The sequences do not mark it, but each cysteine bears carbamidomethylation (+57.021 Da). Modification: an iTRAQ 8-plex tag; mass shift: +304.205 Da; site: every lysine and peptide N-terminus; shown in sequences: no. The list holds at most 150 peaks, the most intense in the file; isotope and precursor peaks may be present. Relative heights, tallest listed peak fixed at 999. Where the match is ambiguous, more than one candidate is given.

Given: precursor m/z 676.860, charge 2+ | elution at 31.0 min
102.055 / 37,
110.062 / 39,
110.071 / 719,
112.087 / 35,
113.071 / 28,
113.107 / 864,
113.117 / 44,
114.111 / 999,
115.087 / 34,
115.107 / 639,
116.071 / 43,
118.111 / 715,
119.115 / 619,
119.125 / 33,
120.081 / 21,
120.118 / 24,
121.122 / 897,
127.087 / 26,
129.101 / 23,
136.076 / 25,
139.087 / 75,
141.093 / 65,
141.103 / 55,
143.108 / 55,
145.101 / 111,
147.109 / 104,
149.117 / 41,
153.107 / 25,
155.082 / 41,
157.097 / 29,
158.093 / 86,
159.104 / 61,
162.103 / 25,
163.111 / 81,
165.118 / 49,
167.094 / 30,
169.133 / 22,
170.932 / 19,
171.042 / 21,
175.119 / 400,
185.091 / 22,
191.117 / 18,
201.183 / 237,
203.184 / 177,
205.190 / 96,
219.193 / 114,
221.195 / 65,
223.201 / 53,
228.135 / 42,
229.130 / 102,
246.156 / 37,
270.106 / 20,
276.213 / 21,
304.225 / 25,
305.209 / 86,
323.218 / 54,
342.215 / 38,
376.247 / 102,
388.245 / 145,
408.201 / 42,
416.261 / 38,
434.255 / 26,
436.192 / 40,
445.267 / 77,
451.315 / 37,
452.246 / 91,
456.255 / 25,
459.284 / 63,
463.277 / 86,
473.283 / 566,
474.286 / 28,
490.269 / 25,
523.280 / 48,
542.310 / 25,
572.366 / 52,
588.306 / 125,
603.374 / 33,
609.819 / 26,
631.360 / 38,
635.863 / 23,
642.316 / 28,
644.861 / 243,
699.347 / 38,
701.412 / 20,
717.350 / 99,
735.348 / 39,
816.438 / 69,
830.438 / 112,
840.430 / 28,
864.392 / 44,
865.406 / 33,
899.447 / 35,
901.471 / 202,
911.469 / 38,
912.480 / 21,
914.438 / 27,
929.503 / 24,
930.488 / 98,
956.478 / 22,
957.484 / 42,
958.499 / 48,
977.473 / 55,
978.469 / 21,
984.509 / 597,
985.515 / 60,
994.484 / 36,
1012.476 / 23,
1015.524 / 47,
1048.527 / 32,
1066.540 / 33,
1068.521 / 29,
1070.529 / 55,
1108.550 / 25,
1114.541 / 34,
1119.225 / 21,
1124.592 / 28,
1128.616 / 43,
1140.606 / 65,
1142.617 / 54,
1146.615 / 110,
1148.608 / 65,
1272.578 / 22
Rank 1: M[+15.9949]ALEN[+0.9840]GGLAR
Confidence: 99%
Mods: oxidation on M1 and deamidation on N5 | Bond coverage: 9 of 9 | Observed mass: 1351.705 Da | Order not shown by the fragments: none
Matched peaks:
ion	m/z
y1	175.119
y2	246.156
y4	416.261
y5	473.283
y6	588.306
y7	717.350
y8	830.438
y9	901.471
b1	452.246
b2	523.280
b7	994.484
y1-NH3	158.093
y2-NH3	229.130
y3-NH3	342.215
y5-NH3	456.255
y7-H2O	699.347
b2-CH4SO	459.284
b3-CH4SO	572.366
b4-CH4SO	701.412
b5-CH4SO	816.438
b7-CH4SO	930.488
precursor-CH4SO(2+)	644.861
int(GGL)	228.135
imm(E)	102.055
imm(R-NH3)	112.087
tag reporter	113.107
tag reporter	113.117
tag reporter	114.111
tag reporter	115.107
tag reporter	118.111
tag reporter	119.115
tag reporter	120.118
tag reporter	121.122
y5 isotope	474.286

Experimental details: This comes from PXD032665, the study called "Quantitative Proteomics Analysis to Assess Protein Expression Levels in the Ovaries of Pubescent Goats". Sample from Capra hircus. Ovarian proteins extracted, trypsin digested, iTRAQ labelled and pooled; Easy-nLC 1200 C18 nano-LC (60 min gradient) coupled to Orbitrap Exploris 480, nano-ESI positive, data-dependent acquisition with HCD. Sample details: strain: Anhui white goat; material: ovary; itraq mix: prepubertal and pubertal ovaries. For digestion, trypsin was used.